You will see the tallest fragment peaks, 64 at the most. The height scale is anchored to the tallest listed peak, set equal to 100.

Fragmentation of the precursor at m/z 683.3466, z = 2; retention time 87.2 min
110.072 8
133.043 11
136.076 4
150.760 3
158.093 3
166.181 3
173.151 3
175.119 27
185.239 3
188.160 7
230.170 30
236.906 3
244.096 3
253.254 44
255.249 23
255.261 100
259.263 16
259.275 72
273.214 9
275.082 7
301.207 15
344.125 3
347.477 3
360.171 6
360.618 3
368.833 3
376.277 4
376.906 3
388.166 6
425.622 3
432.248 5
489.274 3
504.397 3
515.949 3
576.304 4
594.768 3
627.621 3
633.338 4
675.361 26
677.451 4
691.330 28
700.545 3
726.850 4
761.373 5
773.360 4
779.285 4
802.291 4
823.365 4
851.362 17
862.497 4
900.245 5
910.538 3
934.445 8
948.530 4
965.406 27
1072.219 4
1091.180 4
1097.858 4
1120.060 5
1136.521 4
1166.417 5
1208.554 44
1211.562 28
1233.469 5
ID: [TMT6plex]-AMGSDC[Carbamidomethyl]NLLR
Probability correct: 99%
Chemical formula: C52[13C]4H97N16[15N]O18S2
Explained intensity: 32%
Order not shown by the fragments: none
Explained peaks: immonium C(cam) (133.04); y1-NH3 (158.09); y1 (175.12); cleaved tag (230.17); a1 (273.21); b1 (301.21); int. C[Carbamidomethyl]NL (388.17); b2 (432.25); b3 (489.27); b4 (576.30); y5 (675.36); b5 (691.33); y6-NH3 (773.36); a6 (823.37); b6 (851.36); y8 (934.45); b7 (965.41)

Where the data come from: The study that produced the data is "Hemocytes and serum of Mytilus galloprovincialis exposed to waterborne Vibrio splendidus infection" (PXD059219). The sample is from Mytilus galloprovincialis. Protein cleavage by trypsin. Data were collected on LTQ Orbitrap Elite.